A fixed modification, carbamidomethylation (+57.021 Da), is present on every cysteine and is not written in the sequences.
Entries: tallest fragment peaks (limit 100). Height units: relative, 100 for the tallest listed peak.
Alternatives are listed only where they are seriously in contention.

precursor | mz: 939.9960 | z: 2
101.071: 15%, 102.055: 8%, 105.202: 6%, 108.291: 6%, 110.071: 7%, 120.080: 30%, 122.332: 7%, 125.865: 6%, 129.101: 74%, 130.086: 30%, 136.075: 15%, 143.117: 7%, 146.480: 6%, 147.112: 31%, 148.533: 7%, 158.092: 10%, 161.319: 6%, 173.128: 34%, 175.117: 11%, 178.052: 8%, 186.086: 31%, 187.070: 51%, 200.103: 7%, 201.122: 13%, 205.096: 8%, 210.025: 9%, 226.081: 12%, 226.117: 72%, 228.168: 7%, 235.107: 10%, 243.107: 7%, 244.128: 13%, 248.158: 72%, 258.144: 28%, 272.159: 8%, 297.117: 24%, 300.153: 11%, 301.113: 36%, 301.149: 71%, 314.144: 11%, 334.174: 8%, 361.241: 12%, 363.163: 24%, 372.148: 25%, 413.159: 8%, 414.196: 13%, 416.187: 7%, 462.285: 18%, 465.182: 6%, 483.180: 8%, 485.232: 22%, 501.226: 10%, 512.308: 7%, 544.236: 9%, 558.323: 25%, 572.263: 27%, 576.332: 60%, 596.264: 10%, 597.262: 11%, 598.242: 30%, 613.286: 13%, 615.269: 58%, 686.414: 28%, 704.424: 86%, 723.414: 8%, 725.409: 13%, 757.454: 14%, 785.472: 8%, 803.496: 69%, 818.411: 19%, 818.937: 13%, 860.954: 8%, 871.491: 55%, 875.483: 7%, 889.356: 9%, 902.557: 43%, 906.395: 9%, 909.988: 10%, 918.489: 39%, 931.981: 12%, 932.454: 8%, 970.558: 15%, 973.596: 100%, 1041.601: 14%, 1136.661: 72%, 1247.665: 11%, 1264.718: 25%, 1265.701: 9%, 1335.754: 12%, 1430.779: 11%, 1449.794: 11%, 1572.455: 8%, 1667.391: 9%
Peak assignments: {"147.112": "y1 +K", "248.158": "y2 +T", "361.241": "y3 +L", "462.285": "y4 +T", "576.332": "y5 +N", "704.424": "y6 +K", "803.496": "y7 +V", "902.557": "y8 +V", "973.596": "y9 +A", "1136.661": "y10 +Y", "1264.718": "y11 +Q", "1335.754": "y12 +A", "1449.794": "y13 +N", "725.409": "y13 2+", "244.128": "b2 +[Carbamyl]-SL", "301.149": "b3 +G", "544.236": "b5 +EN", "615.269": "b6 +A", "906.395": "b8 +QY", "129.101": "y1-H2O", "130.086": "y1-NH3", "558.323": "y5-H2O", "686.414": "y6-H2O", "226.117": "b2-H2O", "597.262": "b6-H2O", "598.242": "b6-NH3", "889.356": "b8-NH3", "158.092": "int. NA-CO", "186.086": "int. NA", "187.070": "int. GE", "200.103": "int. AQ", "228.168": "int. VK", "235.107": "int. YA", "300.153": "int. LGE", "301.113": "int. GEN", "314.144": "int. NAQ", "334.174": "int. YAV", "363.163": "int. AQY", "372.148": "int. GENA", "414.196": "int. LGEN", "101.071": "imm Q", "102.055": "imm E", "136.075": "imm Y"}
Leading candidate: [Carbamyl]-SLGENAQYAVVKNTLTK
Reliability: fairly high, 85%
Close rivals: n/a
Modified residues: carbamylation on the N-terminus; Chemical formula: C81H135N23O28; Theoretical neutral mass: 1877.9847 Da; Precursor mass error: -3.9 ppm; Explained intensity: 68%; Protein: Large ribosomal subunit protein uL10 (rplJ, P41103); Position in protein: 42-58; Taxon: Streptomyces coelicolor; Neutral mass: 1877.977 Da; Stretches of unproven order: S1-L2

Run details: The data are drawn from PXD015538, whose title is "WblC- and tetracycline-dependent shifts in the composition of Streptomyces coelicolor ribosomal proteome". The sample is from Streptomyces coelicolor A3(2). The sample was digested using trypsin. Mass spectrometer: Q Exactive. Fragmentation method: HCD.